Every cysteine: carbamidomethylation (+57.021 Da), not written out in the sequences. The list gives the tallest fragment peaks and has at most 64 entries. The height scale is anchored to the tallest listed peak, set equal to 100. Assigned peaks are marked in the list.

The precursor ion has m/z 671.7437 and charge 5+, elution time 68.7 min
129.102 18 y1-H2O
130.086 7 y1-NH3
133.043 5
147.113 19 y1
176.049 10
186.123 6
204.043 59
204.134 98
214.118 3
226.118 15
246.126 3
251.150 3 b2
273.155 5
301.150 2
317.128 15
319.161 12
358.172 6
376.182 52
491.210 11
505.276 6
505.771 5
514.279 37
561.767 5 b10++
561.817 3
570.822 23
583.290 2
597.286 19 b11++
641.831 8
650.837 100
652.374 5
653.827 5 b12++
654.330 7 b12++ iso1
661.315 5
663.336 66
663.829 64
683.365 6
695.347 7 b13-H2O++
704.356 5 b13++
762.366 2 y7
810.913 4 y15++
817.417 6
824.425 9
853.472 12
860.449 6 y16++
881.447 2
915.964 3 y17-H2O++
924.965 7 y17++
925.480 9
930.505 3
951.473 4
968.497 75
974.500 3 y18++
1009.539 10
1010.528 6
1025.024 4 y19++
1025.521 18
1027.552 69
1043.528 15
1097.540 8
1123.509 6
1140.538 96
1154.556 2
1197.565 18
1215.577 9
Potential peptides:
1) HLQESARADNAITVEVTQRITATSGQETEAK - fairly confident
Modified residues: none
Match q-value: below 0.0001
Species: Trichoplusia ni
Observed mass: 3353.682 Da
Order taken from the database: H1-L2, Q3-N10, T17-S24, G25-A30

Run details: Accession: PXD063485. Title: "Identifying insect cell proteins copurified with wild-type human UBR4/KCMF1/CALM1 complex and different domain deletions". The analysed material came from Trichoplusia ni. The sample: strain: High Five cells; material: purified recombinant human UBR4/KCMF1/CALM1 complex with copurified insect proteins; extract: HisTrap affinity and size-exclusion purification. For digestion, trypsin was used. Fragment spectra were generated by HCD and measured on Orbitrap Exploris 480.